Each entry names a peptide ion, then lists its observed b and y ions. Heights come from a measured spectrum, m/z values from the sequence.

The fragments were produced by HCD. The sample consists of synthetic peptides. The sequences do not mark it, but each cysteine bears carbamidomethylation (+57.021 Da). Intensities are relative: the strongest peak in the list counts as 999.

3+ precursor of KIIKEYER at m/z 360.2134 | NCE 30
175.119 [375] "y1+"
242.186 [187] "b2+"
304.162 [275] "y2+"
355.270 [75] "b3+"
362.685 [425] "y5++"
419.227 [325] "y6++"
467.225 [712] "y3+"
475.769 [175] "y7++"
596.267 [850] "y4+"
724.362 [999] "y5+"
837.446 [200] "y6+"

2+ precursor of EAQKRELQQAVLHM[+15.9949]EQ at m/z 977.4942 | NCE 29
147.076 [60] "y1+"
329.146 [20] "b3+"
423.154 [310] "y3+"
457.241 [10] "b4+"
560.213 [809] "y4+"
591.815 [70] "b10++"
613.342 [60] "b5+"
641.349 [130] "b11++"
673.297 [470] "y5+"
697.891 [190] "b12++"
742.384 [50] "b6+"
749.378 [20] "y12++"
766.421 [999] "b13++"
772.366 [130] "y6+"
813.425 [50] "y13++"
839.938 [519] "b14++"
843.403 [120] "y7+"
855.468 [150] "b7+"
877.454 [30] "y14++"
904.460 [679] "b15++"
912.973 [130] "y15++"
971.461 [50] "y8+"
983.527 [160] "b8+"
1099.520 [20] "y9+"
1111.585 [160] "b9+"
1182.623 [210] "b10+"
1281.691 [749] "b11+"
1341.647 [20] "y11+"
1394.775 [929] "b12+"
1497.748 [20] "y12+"
1531.834 [240] "b13+"

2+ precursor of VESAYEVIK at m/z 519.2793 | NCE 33
147.113 [549] "y1+"
229.118 [490] "b2+"
260.197 [170] "y2+"
316.150 [40] "b3+"
359.265 [150] "y3+"
488.308 [140] "y4+"
550.251 [250] "b5+"
651.371 [200] "y5+"
679.293 [60] "b6+"
722.408 [110] "y6+"
809.440 [999] "y7+"
938.483 [330] "y8+"

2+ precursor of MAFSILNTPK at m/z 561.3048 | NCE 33
147.113 [70] "y1+"
203.085 [709] "b2+"
244.166 [430] "y2+"
343.216 [10] "y6++"
345.213 [200] "y3+"
350.153 [170] "b3+"
437.185 [60] "b4+"
459.256 [250] "y4+"
460.266 [60] "y8++"
572.340 [579] "y5+"
685.424 [460] "y6+"
772.456 [999] "y7+"
919.525 [749] "y8+"
990.562 [350] "y9+"

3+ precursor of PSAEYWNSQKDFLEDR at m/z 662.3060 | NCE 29
175.119 [195] "y1+"
185.092 [304] "b2+"
256.129 [87] "b3+"
290.146 [206] "y2+"
385.172 [141] "b4+"
419.188 [98] "y3+"
461.735 [54] "y7++"
532.273 [109] "y4+"
548.235 [109] "b5+"
569.280 [65] "y9++"
626.302 [130] "y10++"
653.789 [54] "b11++"
679.341 [239] "y5+"
719.341 [250] "y11++"
734.314 [65] "b6+"
794.368 [337] "y6+"
800.873 [402] "y12++"
848.357 [43] "b7+"
865.394 [250] "y13++"
900.913 [576] "y14++"
905.900 [22] "b15++"
922.463 [195] "y7+"
944.429 [999] "y15++"
1050.521 [65] "y8+"
1137.553 [119] "y9+"
1251.596 [130] "y10+"
1437.676 [43] "y11+"

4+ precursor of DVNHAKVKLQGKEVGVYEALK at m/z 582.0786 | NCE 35
147.113 [999] "y1+"
215.103 [288] "b2+"
260.197 [372] "y2+"
312.174 [119] "y5++"
329.146 [51] "b3+"
331.234 [457] "y3+"
361.708 [34] "y6++"
382.706 [34] "b7++"
439.753 [17] "y8++"
440.258 [85] "b12+++"
446.754 [186] "b8++"
460.277 [372] "y4+"
466.204 [237] "b4+"
483.272 [203] "b13+++"
503.296 [135] "b9++"
516.295 [186] "b14+++"
521.303 [34] "y14+++"
535.302 [85] "b15+++"
537.242 [254] "b5+"
554.326 [51] "y15+++"
567.325 [102] "b10++"
568.322 [119] "y10++"
595.836 [85] "b11++"
596.832 [68] "y11++"
620.703 [68] "y17+++"
622.679 [51] "b17+++"
623.340 [914] "y5+"
659.883 [203] "b12++"
665.337 [152] "b6+"
665.693 [68] "b18+++"
666.390 [186] "y18+++"
689.372 [68] "b19+++"
704.404 [186] "y19+++"
717.404 [135] "y13++"
722.408 [186] "y6+"
724.404 [186] "b13++"
737.427 [34] "y20+++"
764.405 [102] "b7+"
773.939 [102] "b14++"
779.430 [711] "y7+"
781.451 [169] "y14++"
802.449 [152] "b15++"
830.985 [34] "y15++"
851.984 [102] "b16++"
878.498 [169] "y8+"
895.033 [34] "y16++"
930.551 [51] "y17++"
998.037 [17] "b18++"
1007.541 [85] "y9+"
1033.555 [51] "b19++"
1192.657 [34] "y11+"

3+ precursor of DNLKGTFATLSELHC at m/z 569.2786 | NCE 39
179.048 [220] "y1+"
230.077 [410] "b2+"
315.166 [40] "b6++"
316.107 [999] "y2+"
343.161 [90] "b3+"
429.191 [260] "y3+"
471.256 [20] "b4+"
528.278 [40] "b5+"
558.234 [90] "y4+"
629.325 [120] "b6+"
645.266 [500] "y5+"
758.350 [140] "y6+"
776.394 [80] "b7+"
847.431 [40] "b8+"
859.398 [50] "y7+"
948.479 [20] "b9+"

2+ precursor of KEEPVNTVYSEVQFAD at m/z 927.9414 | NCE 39
134.045 [350] "y1+"
205.082 [889] "y2+"
352.150 [360] "y3+"
387.187 [789] "b3+"
449.237 [150] "b8++"
480.209 [100] "y4+"
484.240 [80] "b4+"
530.769 [60] "b9++"
574.285 [80] "b10++"
579.277 [60] "y5+"
583.309 [539] "b5+"
697.352 [440] "b6+"
752.370 [40] "b13++"
798.399 [729] "b7+"
897.468 [999] "b8+"
1060.531 [290] "b9+"
1147.563 [130] "b10+"
1276.606 [430] "b11+"
1375.674 [60] "b12+"

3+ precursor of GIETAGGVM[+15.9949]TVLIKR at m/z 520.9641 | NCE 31
171.113 [390] "b2+"
175.119 [380] "y1+"
265.195 [20] "y4++"
300.155 [150] "b3+"
303.214 [160] "y2+"
401.203 [40] "b4+"
416.298 [150] "y3+"
438.770 [140] "y7++"
472.240 [20] "b5+"
516.815 [180] "y9++"
529.382 [320] "y4+"
545.326 [999] "y10++"
580.845 [579] "y11++"
628.450 [110] "y5+"
631.368 [500] "y12++"
693.887 [30] "b14++"
695.890 [170] "y13++"
729.498 [250] "y6+"
876.534 [190] "y7+"
975.602 [20] "y8+"
1032.623 [40] "y9+"
1089.645 [130] "y10+"
1160.682 [20] "y11+"

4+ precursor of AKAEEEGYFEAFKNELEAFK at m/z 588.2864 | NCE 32
147.113 [220] "y1+"
183.113 [20] "y3++"
200.139 [90] "b2+"
271.176 [20] "b3+"
294.181 [250] "y2+"
329.656 [30] "b6++"
358.167 [20] "b7++"
365.218 [240] "y3+"
400.219 [80] "b4+"
489.766 [190] "y8++"
491.586 [70] "y12+++"
494.261 [270] "y4+"
529.262 [160] "b5+"
563.301 [260] "y9++"
598.819 [799] "y10++"
607.345 [170] "y5+"
658.304 [100] "b6+"
663.340 [859] "y11++"
715.326 [599] "b7+"
736.388 [130] "y6+"
736.875 [999] "y12++"
807.875 [20] "b14++"
818.406 [110] "y13++"
846.917 [230] "y14++"
850.430 [480] "y7+"
872.397 [20] "b15++"
878.389 [430] "b8+"
911.438 [20] "y15++"
978.525 [250] "y8+"
1025.457 [80] "b9+"
1125.594 [90] "y9+"
1196.631 [80] "y10+"

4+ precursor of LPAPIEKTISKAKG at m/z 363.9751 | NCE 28
204.134 [80] "y2+"
211.144 [140] "b2+"
275.171 [110] "y3+"
282.181 [20] "b3+"
352.719 [50] "y7++"
379.234 [50] "b4+"
391.240 [519] "y11+++"
403.266 [60] "y4+"
414.919 [70] "y12+++"
416.766 [70] "y8++"
447.270 [509] "y13+++"
481.287 [90] "y9++"
482.297 [10] "b9++"
490.298 [150] "y5+"
537.830 [140] "y10++"
586.356 [999] "y11++"
603.382 [90] "y6+"
621.874 [220] "y12++"
704.430 [110] "y7+"
832.525 [40] "y8+"
961.568 [70] "y9+"
1074.652 [20] "y10+"

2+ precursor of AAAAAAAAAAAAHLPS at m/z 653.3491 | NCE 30
106.050 [20] "y1+"
143.081 [260] "b2+"
203.103 [569] "y2+"
214.119 [799] "b3+"
285.156 [959] "b4+"
316.187 [110] "y3+"
356.193 [999] "b5+"
427.230 [939] "b6+"
453.246 [340] "y4+"
495.759 [20] "b13++"
498.267 [649] "b7+"
524.283 [160] "y5+"
569.304 [410] "b8+"
595.320 [160] "y6+"
640.341 [240] "b9+"
666.357 [180] "y7+"
711.378 [90] "b10+"
737.394 [270] "y8+"
782.416 [60] "b11+"
808.431 [330] "y9+"
853.453 [40] "b12+"
879.468 [370] "y10+"
950.505 [310] "y11+"
990.512 [100] "b13+"
1021.543 [200] "y12+"
1092.580 [80] "y13+"
1103.596 [150] "b14+"
1163.617 [20] "y14+"